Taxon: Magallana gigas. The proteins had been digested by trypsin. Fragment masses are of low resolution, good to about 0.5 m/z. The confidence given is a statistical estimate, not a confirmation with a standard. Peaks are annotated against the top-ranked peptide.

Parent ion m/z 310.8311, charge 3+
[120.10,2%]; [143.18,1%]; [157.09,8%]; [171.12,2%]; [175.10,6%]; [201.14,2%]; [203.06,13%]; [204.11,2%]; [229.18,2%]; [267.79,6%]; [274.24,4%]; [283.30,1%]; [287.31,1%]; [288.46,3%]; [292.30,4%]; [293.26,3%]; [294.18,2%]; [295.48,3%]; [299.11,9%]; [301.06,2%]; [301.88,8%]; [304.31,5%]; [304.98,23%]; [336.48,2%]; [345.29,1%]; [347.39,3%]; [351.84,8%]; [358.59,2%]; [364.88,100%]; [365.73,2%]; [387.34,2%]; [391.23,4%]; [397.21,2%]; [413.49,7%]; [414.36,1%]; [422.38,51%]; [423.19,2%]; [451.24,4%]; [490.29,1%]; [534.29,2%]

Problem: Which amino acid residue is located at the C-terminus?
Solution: Arginine [R].

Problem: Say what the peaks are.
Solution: 274.24 y2 +VR | 387.34 y3 +L | 534.29 y4 +F | 267.79 y4²⁺ | 364.88 y6²⁺ +GH | 422.38 y7²⁺ +D | 203.06 b2 +SD | 157.09 y1-H2O | 304.98 precursor-H2O³⁺

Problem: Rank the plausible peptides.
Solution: SDGHFLVR
Confidence in the match: 99%